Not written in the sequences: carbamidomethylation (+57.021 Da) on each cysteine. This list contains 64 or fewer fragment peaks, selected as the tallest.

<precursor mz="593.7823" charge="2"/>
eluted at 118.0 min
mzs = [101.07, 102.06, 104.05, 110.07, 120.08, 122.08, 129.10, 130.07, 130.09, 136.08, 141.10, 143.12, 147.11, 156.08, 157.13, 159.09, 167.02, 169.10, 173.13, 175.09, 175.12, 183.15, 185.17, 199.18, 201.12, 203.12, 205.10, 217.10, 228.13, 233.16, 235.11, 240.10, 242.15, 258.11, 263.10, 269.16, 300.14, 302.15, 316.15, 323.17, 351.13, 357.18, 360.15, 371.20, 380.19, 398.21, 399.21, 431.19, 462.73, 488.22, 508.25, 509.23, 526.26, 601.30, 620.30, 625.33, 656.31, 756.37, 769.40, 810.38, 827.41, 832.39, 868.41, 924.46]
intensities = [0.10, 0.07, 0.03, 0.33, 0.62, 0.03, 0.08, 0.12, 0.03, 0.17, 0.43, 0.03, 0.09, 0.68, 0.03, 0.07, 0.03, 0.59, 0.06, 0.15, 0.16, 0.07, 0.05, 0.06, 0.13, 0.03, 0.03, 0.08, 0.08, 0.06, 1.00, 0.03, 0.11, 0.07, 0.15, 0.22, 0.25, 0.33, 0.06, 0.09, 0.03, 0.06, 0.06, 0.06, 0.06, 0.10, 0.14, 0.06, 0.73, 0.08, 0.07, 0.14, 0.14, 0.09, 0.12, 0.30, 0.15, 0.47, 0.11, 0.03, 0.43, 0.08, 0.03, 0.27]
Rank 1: DFPAMVQELH
Posterior probability: 0.99
Molecular formula: C53H79N13O16S
Theoretical neutral mass: 1185.5488 Da
Protein: Lysosomal alpha-glucosidase (GAA, P10253)
Protein positions: 423-432
Observed mass: 1185.550 Da
Order not shown by the fragments: D1-F2
Fragment assignments: 101.07 = immonium Q; 102.06 = immonium E; 104.05 = immonium M; 110.07 = immonium H; 120.08 = immonium F; 141.10 = internal-PA-CO; 156.08 = y1; 169.10 = internal-PA; 228.13 = internal-VQ; 235.11 = a2; 240.10 = internal-QE-H2O; 258.11 = internal-QE; 263.10 = b2; 269.16 = y2; 300.14 = internal-PAM; 357.18 = internal-VQE; 360.15 = b3; 380.19 = y3-H2O; 398.21 = y3; 399.21 = internal-PAMV; 431.19 = b4; 462.73 = y8²⁺; 488.22 = internal-MVQE; 508.25 = y4-H2O; 509.23 = y4-NH3; 526.26 = y4; 625.33 = y5; 656.31 = internal-PAMVQE; 756.37 = y6; 810.38 = y7-NH3; 827.41 = y7; 924.46 = y8

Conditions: The sample material stems from Homo sapiens. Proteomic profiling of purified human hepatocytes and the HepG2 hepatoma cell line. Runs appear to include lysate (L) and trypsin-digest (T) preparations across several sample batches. Conditions of this sample: method: Q Exactive, LC-MS/MS. The fragmentation method was HCD.